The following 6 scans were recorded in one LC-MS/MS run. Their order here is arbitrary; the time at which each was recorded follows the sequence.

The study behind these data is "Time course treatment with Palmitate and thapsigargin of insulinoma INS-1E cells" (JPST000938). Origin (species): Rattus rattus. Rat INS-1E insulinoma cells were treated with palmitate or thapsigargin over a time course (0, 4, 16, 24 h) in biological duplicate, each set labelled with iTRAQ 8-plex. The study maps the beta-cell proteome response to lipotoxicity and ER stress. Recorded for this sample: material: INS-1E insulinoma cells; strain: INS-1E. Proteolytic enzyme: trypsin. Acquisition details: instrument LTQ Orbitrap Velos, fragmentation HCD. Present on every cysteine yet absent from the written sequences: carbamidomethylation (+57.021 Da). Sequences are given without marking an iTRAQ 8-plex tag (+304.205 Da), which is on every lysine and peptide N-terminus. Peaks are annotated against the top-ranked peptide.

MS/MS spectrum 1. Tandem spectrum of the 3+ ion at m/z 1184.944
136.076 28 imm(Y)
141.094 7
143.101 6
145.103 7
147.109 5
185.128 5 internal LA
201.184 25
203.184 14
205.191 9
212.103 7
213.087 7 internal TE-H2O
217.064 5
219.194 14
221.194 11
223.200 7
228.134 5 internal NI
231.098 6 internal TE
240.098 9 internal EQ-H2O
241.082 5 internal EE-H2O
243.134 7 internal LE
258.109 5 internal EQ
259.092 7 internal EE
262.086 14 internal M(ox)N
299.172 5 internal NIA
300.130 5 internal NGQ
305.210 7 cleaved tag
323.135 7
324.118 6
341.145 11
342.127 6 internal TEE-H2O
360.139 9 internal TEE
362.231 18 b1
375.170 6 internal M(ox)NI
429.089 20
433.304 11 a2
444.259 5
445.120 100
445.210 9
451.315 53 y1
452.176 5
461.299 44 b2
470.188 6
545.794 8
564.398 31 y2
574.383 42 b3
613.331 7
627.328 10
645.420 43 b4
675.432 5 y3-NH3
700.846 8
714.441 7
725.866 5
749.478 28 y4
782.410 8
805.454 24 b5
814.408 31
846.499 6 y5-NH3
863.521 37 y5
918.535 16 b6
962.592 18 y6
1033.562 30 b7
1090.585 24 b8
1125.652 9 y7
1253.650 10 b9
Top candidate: GVLACLDGYM(ox)NIALEQTEEYVNGQLK
How sure: secure, 99%
Competing matches: -
Retention time: 64.9 min

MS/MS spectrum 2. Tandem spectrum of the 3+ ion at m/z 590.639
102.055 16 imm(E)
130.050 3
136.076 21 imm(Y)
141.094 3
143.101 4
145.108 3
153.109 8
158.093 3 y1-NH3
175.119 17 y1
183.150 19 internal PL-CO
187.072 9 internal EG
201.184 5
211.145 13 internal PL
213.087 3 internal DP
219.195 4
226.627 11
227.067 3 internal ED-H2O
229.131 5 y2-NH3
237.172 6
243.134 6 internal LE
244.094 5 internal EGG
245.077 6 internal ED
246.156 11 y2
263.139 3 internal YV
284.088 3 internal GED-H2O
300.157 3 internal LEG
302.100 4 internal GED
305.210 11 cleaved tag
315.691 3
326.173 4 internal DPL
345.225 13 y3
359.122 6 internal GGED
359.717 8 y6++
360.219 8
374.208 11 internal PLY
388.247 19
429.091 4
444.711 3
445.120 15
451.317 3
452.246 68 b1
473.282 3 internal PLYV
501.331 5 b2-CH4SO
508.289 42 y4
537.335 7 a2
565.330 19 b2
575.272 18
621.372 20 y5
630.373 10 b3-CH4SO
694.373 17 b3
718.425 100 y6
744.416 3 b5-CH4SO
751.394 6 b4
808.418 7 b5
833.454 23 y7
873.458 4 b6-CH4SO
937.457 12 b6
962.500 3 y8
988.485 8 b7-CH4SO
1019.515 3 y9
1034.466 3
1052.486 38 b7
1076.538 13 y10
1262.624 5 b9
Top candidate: M(ox)LEGGEDPLYVAR
How sure: secure, 99%
Competing matches: -
Retention time: 44.7 min

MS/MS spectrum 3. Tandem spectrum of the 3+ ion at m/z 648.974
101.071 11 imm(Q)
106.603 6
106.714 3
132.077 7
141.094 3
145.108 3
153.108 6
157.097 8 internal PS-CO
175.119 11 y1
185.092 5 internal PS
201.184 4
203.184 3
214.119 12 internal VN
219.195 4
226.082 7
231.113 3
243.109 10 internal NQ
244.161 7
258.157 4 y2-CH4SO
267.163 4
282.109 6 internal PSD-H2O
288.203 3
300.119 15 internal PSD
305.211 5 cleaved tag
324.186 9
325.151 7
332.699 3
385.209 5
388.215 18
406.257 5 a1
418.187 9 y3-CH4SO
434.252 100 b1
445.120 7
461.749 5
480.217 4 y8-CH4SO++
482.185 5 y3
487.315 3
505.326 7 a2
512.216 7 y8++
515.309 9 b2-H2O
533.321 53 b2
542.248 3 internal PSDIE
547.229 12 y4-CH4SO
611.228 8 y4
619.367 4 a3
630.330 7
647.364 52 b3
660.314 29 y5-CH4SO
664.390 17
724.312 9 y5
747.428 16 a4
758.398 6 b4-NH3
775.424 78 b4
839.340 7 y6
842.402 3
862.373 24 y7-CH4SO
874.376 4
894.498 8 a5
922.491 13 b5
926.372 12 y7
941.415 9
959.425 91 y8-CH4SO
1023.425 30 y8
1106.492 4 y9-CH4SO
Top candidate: EVNQFPSDIECM(ox)R
How sure: secure, 99%
Competing matches: -
Retention time: 42.7 min

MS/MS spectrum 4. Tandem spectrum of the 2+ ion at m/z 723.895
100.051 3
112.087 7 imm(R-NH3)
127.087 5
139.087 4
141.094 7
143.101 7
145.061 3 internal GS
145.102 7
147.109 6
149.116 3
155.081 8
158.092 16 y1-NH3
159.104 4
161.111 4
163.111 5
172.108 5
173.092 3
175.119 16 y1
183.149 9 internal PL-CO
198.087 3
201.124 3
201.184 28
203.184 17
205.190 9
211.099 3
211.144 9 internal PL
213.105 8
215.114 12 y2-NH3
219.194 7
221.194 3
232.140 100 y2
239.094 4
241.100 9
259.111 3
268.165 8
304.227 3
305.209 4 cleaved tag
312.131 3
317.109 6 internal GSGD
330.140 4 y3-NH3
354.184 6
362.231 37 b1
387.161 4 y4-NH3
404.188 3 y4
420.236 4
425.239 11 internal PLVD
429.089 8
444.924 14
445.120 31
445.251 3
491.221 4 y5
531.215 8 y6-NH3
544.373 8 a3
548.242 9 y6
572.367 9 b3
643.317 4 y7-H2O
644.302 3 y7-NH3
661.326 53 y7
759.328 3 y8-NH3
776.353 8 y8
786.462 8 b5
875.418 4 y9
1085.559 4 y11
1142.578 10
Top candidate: GPLVDIGSGDGR
How sure: secure, 99%
Competing matches: -
Retention time: 41.9 min

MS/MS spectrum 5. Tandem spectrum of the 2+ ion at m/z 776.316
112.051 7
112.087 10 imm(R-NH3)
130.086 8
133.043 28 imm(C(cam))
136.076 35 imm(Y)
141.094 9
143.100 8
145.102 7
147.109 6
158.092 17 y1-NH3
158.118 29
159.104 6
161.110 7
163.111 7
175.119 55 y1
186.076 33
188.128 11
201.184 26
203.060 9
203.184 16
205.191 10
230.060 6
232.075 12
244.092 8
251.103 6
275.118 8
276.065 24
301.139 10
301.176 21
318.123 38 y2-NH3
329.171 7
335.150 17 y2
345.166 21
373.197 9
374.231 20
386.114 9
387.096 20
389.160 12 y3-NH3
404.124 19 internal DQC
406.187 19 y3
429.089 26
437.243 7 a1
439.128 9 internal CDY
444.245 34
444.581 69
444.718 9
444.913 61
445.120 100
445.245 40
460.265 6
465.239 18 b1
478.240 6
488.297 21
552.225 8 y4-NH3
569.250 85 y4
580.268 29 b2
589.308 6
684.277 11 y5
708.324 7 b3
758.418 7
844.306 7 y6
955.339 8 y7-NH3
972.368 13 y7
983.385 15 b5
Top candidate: CDQCDYACR
How sure: secure, 99%
Competing matches: -
Retention time: 18.5 min

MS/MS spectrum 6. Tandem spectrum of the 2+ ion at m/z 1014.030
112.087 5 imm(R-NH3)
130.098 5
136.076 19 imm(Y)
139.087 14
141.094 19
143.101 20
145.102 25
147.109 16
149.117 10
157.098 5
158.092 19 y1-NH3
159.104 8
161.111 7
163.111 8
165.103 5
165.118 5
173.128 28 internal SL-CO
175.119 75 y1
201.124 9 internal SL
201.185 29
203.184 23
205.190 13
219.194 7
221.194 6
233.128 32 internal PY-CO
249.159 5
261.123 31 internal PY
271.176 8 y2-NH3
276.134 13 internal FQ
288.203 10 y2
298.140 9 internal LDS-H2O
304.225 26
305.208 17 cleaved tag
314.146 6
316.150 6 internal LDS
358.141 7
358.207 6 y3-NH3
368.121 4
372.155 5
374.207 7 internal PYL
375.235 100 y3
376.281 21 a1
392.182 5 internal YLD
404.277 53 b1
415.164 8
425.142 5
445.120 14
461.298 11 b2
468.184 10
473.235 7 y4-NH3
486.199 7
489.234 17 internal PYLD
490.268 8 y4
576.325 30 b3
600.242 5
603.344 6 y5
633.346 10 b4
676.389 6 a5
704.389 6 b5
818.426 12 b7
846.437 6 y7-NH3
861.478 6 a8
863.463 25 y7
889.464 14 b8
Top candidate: VGDGAGGAFQPYLDSLR
How sure: secure, 99%
Competing matches: -
Retention time: 54.5 min